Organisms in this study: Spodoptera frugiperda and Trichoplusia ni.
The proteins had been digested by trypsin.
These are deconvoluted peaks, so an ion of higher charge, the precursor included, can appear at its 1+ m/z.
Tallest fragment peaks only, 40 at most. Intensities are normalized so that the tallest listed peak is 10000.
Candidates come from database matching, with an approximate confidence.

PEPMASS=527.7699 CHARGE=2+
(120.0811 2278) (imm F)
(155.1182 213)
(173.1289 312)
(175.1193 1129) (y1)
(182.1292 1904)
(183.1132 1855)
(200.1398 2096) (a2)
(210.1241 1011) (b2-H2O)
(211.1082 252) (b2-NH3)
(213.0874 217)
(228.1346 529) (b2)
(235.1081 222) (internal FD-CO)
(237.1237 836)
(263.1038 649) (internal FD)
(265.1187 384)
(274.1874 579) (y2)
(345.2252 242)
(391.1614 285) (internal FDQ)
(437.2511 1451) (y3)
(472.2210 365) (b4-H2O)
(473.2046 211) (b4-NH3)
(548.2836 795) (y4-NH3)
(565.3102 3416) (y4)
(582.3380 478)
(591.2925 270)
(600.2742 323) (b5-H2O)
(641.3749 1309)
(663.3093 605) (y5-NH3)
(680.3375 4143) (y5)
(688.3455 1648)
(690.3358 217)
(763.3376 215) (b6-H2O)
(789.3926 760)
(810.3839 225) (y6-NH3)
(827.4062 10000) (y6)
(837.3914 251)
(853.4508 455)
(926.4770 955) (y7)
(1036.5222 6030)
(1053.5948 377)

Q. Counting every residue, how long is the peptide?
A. The peptide has 8 residues.

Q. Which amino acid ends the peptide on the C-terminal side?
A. That is arginine (R).

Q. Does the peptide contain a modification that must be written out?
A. No, none to report.

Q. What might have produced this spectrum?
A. QVFDQYVR - 99%

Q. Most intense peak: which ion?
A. That peak, m/z 827.4062, is y6: the last 6 residues (FDQYVR), charge 1+.

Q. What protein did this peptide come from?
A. Transcription elongation regulator 1 (LOC118278570, A0A9R0E6I0, Spodoptera frugiperda), residues 814 to 821 (not unique: other genes encoding it, 3).

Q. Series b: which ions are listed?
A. b2.